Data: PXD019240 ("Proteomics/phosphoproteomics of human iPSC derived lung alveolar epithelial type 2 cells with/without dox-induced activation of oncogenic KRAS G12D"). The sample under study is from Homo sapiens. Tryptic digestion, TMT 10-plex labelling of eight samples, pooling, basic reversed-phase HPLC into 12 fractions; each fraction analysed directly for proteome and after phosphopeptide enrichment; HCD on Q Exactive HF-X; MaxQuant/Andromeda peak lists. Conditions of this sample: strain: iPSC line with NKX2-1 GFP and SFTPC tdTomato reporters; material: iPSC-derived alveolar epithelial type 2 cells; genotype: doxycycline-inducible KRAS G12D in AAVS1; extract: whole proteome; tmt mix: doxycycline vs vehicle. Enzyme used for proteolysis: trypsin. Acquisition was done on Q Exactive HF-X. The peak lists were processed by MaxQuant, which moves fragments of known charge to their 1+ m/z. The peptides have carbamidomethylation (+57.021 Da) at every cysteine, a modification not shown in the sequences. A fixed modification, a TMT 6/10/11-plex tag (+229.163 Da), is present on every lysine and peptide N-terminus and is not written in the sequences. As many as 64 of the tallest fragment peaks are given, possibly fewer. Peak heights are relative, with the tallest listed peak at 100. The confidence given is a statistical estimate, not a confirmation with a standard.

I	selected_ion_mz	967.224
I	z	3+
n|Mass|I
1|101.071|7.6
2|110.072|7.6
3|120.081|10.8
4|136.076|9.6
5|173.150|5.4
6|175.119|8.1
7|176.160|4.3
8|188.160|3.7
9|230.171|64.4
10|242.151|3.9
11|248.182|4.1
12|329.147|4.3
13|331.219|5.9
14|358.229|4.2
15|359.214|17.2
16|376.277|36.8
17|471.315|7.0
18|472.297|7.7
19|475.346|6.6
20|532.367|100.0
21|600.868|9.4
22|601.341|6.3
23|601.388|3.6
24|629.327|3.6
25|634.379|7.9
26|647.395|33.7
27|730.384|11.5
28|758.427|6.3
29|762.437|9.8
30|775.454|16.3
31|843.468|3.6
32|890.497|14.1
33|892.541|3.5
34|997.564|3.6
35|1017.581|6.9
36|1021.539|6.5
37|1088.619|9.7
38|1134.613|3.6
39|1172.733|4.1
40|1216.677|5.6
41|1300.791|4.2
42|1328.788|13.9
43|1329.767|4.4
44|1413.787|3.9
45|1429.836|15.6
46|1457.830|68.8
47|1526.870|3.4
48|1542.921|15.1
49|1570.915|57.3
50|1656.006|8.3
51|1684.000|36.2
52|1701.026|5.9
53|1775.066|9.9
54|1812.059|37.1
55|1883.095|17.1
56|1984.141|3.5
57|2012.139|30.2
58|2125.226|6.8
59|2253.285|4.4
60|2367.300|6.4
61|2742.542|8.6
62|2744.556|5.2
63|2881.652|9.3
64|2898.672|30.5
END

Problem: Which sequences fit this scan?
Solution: EIEELKQELIQAEIQN(deam)GVK
Reliability: 99%
Other possibilities: none in contention

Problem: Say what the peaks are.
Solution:
376.277 y1
475.346 y2
532.367 y3
647.395 y4
775.454 y5
1017.581 y7
1088.619 y8
1216.677 y9
1329.767 y10
359.214 b1
472.297 b2
601.341 b3
730.384 b4
843.468 b5
600.868 b6++
1328.788 b7
1457.830 b8
1570.915 b9
1684.000 b10
1812.059 b11
1883.095 b12
2012.139 b13
2125.226 b14
2253.285 b15
758.427 y5-NH3
997.564 b13-H2O++
331.219 a1
1300.791 a7
1429.836 a8
1542.921 a9
1656.006 a10
1984.141 a13
242.151 int(IQ)
329.147 int(QAE)
101.071 immonium Q
230.171 whole tag

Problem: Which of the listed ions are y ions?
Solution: y1, y2, y3, y4, y5, y7, y8, y9 and y10.